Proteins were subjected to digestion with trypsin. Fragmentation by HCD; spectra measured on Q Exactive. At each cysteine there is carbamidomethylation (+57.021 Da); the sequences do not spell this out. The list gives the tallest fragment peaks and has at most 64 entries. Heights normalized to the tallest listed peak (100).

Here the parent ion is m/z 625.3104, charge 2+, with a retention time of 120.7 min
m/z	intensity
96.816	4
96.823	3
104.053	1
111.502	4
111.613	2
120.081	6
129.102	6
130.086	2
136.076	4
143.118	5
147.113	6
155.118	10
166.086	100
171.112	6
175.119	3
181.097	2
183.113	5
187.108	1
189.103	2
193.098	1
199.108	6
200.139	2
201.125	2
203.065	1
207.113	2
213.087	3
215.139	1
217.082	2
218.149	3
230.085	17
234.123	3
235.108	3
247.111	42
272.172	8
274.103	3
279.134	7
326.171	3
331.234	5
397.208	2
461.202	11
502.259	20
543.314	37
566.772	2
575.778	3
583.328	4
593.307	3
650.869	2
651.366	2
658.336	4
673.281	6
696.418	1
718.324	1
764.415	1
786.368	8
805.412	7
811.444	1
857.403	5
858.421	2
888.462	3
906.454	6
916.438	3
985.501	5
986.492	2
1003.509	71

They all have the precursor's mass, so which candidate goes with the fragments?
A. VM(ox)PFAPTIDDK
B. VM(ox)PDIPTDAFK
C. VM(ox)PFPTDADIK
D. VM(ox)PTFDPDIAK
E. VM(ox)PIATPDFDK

D, VM(ox)PTFDPDIAK.

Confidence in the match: 99%
Marked peaks:
147.113 y(1)
218.149 y(2)
331.234 y(3)
543.314 y(5)
658.336 y(6)
805.412 y(7)
906.454 y(8)
1003.509 y(9)
502.259 y(9)^2
575.778 y(10)^2
247.111 b(2)
129.102 y(1)-18
130.086 y(1)-17
200.139 y(2)-18
201.125 y(2)-17
985.501 y(9)-18
986.492 y(9)-17
566.772 y(10)-18^2
183.113 b(2)-64
593.307 precursor-64^2
171.112 int. PT-28
181.097 int. PT-18
199.108 int. PT
213.087 int. DP
326.171 int. PDI
397.208 int. PDIA
461.202 int. PTFD
673.281 int. PTFDPD
104.053 imm. M
120.081 imm. F